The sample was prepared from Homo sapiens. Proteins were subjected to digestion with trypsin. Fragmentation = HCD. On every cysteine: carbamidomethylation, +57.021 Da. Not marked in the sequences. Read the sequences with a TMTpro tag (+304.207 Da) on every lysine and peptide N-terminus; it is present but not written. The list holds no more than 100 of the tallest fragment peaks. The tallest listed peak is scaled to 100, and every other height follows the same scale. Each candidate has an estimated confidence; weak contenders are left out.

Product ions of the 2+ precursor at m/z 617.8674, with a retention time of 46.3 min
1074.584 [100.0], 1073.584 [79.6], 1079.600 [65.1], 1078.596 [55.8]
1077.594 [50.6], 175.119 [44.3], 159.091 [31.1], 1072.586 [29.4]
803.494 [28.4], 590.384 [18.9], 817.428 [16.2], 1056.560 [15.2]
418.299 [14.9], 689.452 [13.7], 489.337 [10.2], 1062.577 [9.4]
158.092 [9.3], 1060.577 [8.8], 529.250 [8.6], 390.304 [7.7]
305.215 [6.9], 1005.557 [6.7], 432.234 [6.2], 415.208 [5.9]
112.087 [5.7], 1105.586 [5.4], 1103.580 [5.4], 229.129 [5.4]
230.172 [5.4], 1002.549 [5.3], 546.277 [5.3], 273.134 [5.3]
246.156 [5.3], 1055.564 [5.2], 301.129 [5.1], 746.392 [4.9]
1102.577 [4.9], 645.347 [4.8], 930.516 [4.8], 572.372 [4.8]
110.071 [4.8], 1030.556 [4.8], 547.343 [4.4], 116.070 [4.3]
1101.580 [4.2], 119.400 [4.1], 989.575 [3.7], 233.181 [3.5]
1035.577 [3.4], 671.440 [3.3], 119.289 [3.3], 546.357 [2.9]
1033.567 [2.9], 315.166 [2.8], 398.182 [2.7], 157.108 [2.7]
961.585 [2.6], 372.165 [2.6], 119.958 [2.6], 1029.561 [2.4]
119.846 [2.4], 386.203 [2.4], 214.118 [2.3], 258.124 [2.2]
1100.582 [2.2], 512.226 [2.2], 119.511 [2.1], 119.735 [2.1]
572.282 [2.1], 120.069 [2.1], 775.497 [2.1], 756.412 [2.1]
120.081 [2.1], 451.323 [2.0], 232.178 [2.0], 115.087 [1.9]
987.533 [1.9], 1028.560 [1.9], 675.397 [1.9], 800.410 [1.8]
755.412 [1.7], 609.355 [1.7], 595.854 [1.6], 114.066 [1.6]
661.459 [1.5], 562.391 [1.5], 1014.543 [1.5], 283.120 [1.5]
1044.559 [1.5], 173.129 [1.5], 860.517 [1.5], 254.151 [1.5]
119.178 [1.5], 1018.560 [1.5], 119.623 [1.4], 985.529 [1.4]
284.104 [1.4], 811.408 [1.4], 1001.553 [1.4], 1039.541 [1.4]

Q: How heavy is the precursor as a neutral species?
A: (m/z − 1.00728) × 2 = 1233.720 Da.

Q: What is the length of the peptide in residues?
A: 8 residues in total.

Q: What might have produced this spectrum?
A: LATVNWAR
Conf.: very strong
Also possible: none in contention

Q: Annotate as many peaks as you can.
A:
R-NH3 immonium 112.087
y1-H2O 157.108
y1-NH3 158.092
W immonium 159.091
y1 175.119
y2-NH3 229.129
y2 246.156
intact tag 305.215
internal-TVN 315.166
internal-NWA 372.165
internal-ATVN 386.203
a1 390.304
y3-NH3 415.208
b1 418.299
y3 432.234
b2 489.337
y4-NH3 529.250
y4 546.277
a3 562.391
b3-H2O 572.372
b3 590.384
prec-NH3^2+ 609.355
y5 645.347
a4 661.459
b4-H2O 671.440
b4 689.452
y6 746.392
a5 775.497
y7-NH3 800.410
b5 803.494
y7 817.428
a6 961.585
b6 989.575

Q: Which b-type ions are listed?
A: b1, b2, b3, b4, b5 and b6.

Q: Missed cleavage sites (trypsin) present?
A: No site was missed.

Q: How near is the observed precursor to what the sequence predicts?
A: theoretical_mz=617.8650; error=+3.9 ppm.